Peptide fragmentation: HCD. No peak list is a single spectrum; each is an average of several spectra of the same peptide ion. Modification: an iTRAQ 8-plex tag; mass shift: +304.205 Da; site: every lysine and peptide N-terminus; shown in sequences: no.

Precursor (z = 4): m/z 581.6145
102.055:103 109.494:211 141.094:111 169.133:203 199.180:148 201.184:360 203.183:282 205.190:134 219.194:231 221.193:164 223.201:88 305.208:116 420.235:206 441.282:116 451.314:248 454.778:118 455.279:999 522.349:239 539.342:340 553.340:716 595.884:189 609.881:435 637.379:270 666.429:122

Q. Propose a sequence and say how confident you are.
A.
1) DGKPVLIELIDAK, 99%

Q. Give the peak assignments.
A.
455.279	b3²⁺
553.340	b5²⁺
609.881	b6²⁺
637.379	y3
451.314	y1
522.349	y2
420.235	b1
666.429	b7²⁺
305.208	whole tag
102.055	immonium E

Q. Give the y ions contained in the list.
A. y1, y2 and y3.

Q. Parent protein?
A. Dihydrolipoyl dehydrogenase 1, chloroplastic (LPD1, A8MS68), residues 327 to 339; number of other genes with the same peptide: 1.

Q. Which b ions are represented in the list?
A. b1, b3, b5, b6 and b7.

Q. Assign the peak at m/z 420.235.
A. The ion at m/z 420.235 is b1, corresponding to the first residue (D), charge 1+.